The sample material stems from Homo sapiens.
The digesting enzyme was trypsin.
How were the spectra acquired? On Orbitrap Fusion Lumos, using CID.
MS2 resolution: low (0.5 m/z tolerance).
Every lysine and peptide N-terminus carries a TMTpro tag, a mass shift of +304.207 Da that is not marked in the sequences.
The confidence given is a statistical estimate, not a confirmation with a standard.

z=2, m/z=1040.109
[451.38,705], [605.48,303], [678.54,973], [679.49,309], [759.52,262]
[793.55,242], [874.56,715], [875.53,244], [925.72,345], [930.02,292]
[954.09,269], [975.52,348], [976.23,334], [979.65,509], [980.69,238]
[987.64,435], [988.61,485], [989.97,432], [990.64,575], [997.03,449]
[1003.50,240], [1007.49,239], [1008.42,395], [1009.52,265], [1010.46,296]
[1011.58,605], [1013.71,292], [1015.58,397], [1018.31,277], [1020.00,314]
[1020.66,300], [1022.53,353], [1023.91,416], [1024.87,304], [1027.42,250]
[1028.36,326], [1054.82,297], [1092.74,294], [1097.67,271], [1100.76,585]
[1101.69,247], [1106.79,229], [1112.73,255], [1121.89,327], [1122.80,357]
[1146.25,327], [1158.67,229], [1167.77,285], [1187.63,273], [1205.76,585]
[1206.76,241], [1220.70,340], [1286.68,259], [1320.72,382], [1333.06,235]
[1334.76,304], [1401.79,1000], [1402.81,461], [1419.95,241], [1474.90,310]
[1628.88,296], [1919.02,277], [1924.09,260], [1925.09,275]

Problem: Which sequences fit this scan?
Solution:
* QGGLVDLLWDGGLK [0.99]

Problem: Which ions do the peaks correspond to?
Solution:
y1: 451.38
y4: 678.54
y4 iso1: 679.49
b5: 759.52
y5: 793.55
b6: 874.56
b6 iso1: 875.53
y6: 979.65
y6 iso1: 980.69
b7: 987.64
y7: 1092.74
b8: 1100.76
b8 iso1: 1101.69
y8: 1205.76
y8 iso1: 1206.76
b9: 1286.68
y9: 1320.72
b10: 1401.79
b10 iso1: 1402.81
y10: 1419.95
b13: 1628.88

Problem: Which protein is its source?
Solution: Glycerol-3-phosphate acyltransferase 4 (GPAT4, Q86UL3), residues 413 to 426.